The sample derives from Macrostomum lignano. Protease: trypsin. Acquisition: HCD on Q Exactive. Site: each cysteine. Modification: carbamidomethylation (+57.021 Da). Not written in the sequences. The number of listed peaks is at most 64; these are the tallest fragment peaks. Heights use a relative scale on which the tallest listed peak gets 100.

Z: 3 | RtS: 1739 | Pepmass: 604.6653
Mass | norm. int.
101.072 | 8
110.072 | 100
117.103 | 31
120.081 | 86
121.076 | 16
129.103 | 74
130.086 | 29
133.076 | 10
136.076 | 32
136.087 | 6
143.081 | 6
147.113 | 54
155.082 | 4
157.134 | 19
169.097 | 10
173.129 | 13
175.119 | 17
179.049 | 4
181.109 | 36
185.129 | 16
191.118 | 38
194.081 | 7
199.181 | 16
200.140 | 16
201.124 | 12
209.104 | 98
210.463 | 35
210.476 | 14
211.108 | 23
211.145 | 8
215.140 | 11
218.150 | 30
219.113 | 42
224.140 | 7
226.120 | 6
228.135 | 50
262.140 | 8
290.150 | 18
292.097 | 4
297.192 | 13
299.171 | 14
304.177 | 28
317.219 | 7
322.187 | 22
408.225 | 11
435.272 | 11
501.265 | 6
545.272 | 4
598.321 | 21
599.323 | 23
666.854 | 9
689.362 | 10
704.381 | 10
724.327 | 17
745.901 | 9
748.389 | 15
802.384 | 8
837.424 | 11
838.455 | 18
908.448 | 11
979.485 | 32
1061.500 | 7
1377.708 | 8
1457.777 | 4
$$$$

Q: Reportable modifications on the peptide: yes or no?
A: None.

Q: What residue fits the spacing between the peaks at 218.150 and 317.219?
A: The gap comes to 99.069. The residue that fits is valine (V), residue mass 99.068.

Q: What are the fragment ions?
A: 101.072 [immonium Q], 110.072 [immonium H], 129.103 [y1-H2O], 130.086 [y1-NH3], 136.076 [immonium Y], 147.113 [y1], 181.109 [a2], 200.140 [y2-H2O], 201.124 [y2-NH3], 209.104 [b2], 218.150 [y2], 304.177 [b3-H2O], 317.219 [y3], 322.187 [b3], 435.272 [b4], 666.854 [b13++], 689.362 [y13++], 745.901 [y14++], 748.389 [b14++], 1377.708 [y13]

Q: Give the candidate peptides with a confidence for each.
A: HALISGSDQGRPLYVAK
Estimated confidence: secure, 99%

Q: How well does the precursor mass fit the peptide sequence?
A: The error is +2.8 ppm, given a calculated m/z of 604.6636.